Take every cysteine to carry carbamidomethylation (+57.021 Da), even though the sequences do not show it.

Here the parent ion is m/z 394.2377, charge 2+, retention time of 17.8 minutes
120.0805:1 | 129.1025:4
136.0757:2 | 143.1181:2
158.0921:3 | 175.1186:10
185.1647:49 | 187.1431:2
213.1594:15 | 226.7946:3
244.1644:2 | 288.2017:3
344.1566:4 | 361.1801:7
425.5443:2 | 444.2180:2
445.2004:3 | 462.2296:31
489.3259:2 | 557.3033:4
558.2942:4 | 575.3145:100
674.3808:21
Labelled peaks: 175.1186 y1+ +R, 361.1801 y3+ +GE, 462.2296 y4+ +T, 575.3145 y5+ +L, 674.3808 y6+ +V, 213.1594 b2+ +LV, 158.0921 y1-NH3+, 344.1566 y3-NH3+, 444.2180 y4-H2O+, 445.2004 y4-NH3+, 557.3033 y5-H2O+, 185.1647 a2+
Call: LVLTGER
Confidence: 0.99
Mods: none
Explained intensity: 90%
Bond coverage: 5 of 6
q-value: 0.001
Observed mass: 786.461 Da

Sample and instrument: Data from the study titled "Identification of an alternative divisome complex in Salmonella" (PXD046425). Species of origin: Salmonella enterica subsp. enterica serovar Typhimurium str. SL1344. The sample: strain: SL1344; material: membrane protein pull-down; genotype: deletion of PBP3SAL; medium: LB pH 4.6; time: mid-exponential phase; extract: NP-40 solubilised membrane proteins. Protein cleavage by trypsin. Acquisition was done on Orbitrap Exploris 240.